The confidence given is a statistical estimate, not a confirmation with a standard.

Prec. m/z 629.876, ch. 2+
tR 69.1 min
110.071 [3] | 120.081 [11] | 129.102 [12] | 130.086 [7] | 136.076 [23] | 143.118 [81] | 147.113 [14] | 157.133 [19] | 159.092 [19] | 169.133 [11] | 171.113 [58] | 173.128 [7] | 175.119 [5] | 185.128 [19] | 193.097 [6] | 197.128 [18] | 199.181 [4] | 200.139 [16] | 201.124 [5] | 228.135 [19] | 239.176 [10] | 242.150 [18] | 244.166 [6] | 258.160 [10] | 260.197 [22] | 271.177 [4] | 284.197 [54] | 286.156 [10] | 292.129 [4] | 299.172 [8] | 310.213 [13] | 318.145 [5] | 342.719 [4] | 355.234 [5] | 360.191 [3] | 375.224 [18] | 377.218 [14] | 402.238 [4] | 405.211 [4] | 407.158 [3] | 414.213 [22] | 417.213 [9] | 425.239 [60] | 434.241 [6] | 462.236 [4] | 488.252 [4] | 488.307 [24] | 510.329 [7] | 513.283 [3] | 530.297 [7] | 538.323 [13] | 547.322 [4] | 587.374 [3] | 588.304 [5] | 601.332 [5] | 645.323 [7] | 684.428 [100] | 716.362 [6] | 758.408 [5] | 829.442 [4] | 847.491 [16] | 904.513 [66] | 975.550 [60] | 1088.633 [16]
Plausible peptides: {"GILAGYPVLDIK": 0.99}
Formula: C60H99N13O16
Monoisotopic mass: 1257.7333 Da
Matched intensity: 76%
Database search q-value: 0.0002
Protein match: Elongation factor G (fusA, A0A857DG05)
Protein positions: 551-562
Taxon: Dehalobacter restrictus
Observed mass: 1257.737 Da
Residues whose order the peaks leave open: G1-I2
Ion assignments:
129.102,y1-H2O
130.086,y1-NH3
136.076,imm Y
143.118,a2
147.113,y1
157.133,internal LA-CO
169.133,internal PV-CO
171.113,b2
185.128,internal LA
197.128,internal PV
242.150,internal LAG
260.197,y2
284.197,b3
292.129,internal AGY
310.213,internal PVL
318.145,internal GYP
342.719,y6++
355.234,b4
360.191,internal YPV
375.224,y3
405.211,internal LAGY
417.213,internal GYPV
425.239,internal PVLD
488.307,y4
538.323,internal PVLDI
587.374,y5
684.428,y6
847.491,y7
904.513,y8
975.550,y9
1088.633,y10

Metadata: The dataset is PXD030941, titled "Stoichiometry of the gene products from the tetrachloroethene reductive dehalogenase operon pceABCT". The sample originates from Dehalobacter restrictus. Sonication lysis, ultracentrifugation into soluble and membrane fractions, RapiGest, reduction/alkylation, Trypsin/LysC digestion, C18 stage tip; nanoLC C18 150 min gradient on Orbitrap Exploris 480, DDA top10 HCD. Protease: trypsin. MS2 spectra: HCD, acquired on Orbitrap Exploris 480.